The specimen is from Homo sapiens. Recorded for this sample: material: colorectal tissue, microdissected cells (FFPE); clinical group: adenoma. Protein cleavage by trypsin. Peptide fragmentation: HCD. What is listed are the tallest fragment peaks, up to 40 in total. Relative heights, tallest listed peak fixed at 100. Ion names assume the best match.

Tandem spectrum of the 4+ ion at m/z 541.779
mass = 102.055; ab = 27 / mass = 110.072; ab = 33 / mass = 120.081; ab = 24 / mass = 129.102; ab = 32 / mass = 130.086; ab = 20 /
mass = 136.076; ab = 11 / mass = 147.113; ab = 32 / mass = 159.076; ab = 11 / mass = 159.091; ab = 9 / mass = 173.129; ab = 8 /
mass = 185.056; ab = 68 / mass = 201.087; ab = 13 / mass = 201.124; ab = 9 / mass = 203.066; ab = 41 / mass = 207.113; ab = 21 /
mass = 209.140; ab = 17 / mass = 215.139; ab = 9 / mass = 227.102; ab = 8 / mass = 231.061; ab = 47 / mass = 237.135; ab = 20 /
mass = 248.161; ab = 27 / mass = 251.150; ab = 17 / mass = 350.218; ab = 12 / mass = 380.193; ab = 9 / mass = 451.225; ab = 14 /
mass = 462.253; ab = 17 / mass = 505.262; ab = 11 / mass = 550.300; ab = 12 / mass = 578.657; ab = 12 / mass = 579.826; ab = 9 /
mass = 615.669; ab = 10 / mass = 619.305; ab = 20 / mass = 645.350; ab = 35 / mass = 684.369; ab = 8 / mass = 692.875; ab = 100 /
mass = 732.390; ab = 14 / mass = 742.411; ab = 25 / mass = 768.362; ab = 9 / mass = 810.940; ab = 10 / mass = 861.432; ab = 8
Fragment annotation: 147.113 is y1 +K, 248.161 is y2 +T, 579.826 is y10^2, 692.875 is y12^2 +PE, 462.253 is y12^3, 742.411 is y13^2 +V, 810.940 is y14^2 +H, 578.657 is y15^3 +I, 645.350 is y17^3 +AE, 231.061 is b2 +DD, 129.102 is y1-H2O, 130.086 is y1-NH3, 684.369 is y12-NH3^2, 203.066 is a2, 201.087 is AE internal, 209.140 is HV-CO internal, 215.139 is IT internal, 227.102 is PE internal, 237.135 is HV internal, 251.150 is IH internal, 350.218 is IHV internal, 380.193 is EIH internal, 102.055 is Imm-E, 110.072 is Imm-H
Best candidate: DDAEIHVPEEQAARELITK
ID confidence: 0.90
Calculated mass: 2163.0808 Da | Explained intensity: 69% | Species: Homo sapiens | Precursor neutral mass: 2163.087 Da | Order not fixed by the main ion series: A3-E4, P8-E9, E10-I17